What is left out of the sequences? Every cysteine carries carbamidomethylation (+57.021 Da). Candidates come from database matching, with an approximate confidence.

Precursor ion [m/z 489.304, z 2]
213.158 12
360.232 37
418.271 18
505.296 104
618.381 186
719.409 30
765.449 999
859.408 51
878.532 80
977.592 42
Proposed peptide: VIFLSK[+86.0368]GK
Est. probability: 85%
Theoretical neutral mass: 976.5957 Da; Matched intensity: 92%; Backbone bonds with an ion: 5 of 7; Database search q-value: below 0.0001; Protein: WW domain-binding protein 2 (Wbp2, P97765); Residues the ladder does not order: K6-K8
Ion assignments:
765.449,y6+
618.381,y5+
505.296,y4+
878.532,y7+
360.232,b3+
418.271,y3+
213.158,b2+

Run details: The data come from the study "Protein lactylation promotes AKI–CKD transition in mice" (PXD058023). Sample source (organism): Mus musculus. Recorded for this sample: material: kidney. Digestion was done with trypsin. The measurements were made on timsTOF Pro. Fragment m/z values are singly charged equivalents where a charge could be assigned, and as recorded otherwise.